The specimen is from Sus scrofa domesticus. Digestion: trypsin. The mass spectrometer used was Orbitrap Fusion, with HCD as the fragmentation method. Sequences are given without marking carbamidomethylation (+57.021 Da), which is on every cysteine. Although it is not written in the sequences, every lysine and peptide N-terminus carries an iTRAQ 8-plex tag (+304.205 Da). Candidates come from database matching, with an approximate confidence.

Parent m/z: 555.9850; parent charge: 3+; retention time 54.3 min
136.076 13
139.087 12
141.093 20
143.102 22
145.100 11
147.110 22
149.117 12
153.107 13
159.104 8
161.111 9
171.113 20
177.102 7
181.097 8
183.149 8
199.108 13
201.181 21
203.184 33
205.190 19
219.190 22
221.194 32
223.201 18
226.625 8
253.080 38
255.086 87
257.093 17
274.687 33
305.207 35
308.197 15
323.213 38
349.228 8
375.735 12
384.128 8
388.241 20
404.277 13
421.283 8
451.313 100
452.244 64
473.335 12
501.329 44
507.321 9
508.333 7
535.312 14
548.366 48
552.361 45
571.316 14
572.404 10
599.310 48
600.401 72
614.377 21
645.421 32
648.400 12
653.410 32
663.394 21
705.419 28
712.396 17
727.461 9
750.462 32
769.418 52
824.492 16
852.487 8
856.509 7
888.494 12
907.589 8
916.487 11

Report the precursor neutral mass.
1664.933 Da, the result of (m/z minus 1.00728) times 3.

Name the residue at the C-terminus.
The residue is lysine (K).

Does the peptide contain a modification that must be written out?
Reportable modification: yes; oxidation on M1.

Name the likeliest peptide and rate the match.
{"M(ox)FLGFPTTK": "99%"}

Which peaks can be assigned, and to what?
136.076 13 none
139.087 12 none
141.093 20 none
143.102 22 none
145.100 11 none
147.110 22 none
149.117 12 none
153.107 13 none
159.104 8 none
161.111 9 none
171.113 20 none
177.102 7 none
181.097 8 none
183.149 8 none
199.108 13 none
201.181 21 none
203.184 33 none
205.190 19 none
219.190 22 none
221.194 32 none
223.201 18 none
226.625 8 none
253.080 38 none
255.086 87 none
257.093 17 none
274.687 33 none
305.207 35 none
308.197 15 none
323.213 38 none
349.228 8 none
375.735 12 y4++
384.128 8 none
388.241 20 none
404.277 13 none
421.283 8 none
451.313 100 y1
452.244 64 b1
473.335 12 none
501.329 44 none
507.321 9 none
508.333 7 none
535.312 14 b2-CH4SO
548.366 48 none
552.361 45 y2
571.316 14 a2
572.404 10 none
599.310 48 b2
600.401 72 none
614.377 21 none
645.421 32 none
648.400 12 b3-CH4SO
653.410 32 y3
663.394 21 none
705.419 28 b4-CH4SO
712.396 17 b3
727.461 9 none
750.462 32 y4
769.418 52 b4
824.492 16 none
852.487 8 b5-CH4SO
856.509 7 none
888.494 12 a5
907.589 8 none
916.487 11 b5

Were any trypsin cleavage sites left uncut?
The peptide contains none.

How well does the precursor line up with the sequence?
The expected m/z is 555.9880, making the error -5.4 ppm.

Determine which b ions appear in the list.
b1, b2, b3, b4 and b5.